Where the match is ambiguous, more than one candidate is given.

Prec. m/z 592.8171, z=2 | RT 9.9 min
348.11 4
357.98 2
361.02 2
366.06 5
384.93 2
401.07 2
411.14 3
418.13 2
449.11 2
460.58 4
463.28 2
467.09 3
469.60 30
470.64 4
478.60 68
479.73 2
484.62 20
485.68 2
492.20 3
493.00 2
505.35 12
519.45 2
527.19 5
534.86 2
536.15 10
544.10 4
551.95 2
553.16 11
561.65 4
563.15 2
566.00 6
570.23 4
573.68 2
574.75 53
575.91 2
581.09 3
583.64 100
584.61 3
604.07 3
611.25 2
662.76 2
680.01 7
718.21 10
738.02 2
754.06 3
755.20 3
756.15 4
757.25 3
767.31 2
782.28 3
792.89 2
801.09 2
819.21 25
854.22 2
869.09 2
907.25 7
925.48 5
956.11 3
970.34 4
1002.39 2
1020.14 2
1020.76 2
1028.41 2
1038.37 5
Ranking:
1. VEHTLLETSR (high, 90%)
Modifications: none; Molecular formula: C50H85N15O18; Calculated mass: 1183.6197 Da; Mass error: -0.0 ppm; Bond coverage: 4 of 9; Protein's organism: Mus musculus; Precursor neutral mass: 1183.620 Da
Ions assigned: [(348.11, "b3-18"), (366.06, "b3"), (449.11, "b4-18"), (467.09, "b4"), (469.60, "y8-18^2"), (478.60, "y8^2"), (492.20, "y4"), (583.64, "p-18^2"), (718.21, "y6"), (819.21, "y7")]

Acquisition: enzyme=trypsin. Tandem mass spectra were obtained on Orbitrap Fusion Lumos by means of CID fragmentation. Fragments were measured at unit resolution, so match them within 0.5 m/z.